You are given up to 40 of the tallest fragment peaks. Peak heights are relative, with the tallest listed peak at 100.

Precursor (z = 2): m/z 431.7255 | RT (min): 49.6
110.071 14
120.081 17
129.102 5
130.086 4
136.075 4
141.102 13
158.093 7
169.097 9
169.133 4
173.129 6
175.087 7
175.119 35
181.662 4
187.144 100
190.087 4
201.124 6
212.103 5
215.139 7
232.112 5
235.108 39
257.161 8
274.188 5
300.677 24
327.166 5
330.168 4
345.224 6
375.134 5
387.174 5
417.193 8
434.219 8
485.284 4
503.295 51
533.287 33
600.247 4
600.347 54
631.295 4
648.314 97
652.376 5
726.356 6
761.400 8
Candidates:
1) TLDVC[Carbamidomethyl]VR	very strong
Modifications: carbamidomethylation on C5
Molecular formula: C35H63N11O12S
Theoretical neutral mass: 861.4378 Da
Mass error: -1.6 ppm
Share of listed intensity explained: 51%
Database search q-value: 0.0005
Measured neutral mass: 861.436 Da
Residues whose order the peaks leave open: none
Peak annotations: 158.093 [y1-NH3]; 175.119 [y1]; 187.144 [a2]; 215.139 [b2]; 257.161 [y2-NH3]; 274.188 [y2]; 330.168 [b3]; 375.134 [DVC[Carbamidomethyl] internal]; 417.193 [y3-NH3]; 434.219 [y3]; 533.287 [y4]; 648.314 [y5]; 761.400 [y6]

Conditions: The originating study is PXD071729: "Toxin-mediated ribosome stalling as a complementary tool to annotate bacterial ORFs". The analysed material came from Mycobacterium tuberculosis H37Rv. Proteins were cut into peptides with trypsin. Instrument used: Orbitrap Eclipse.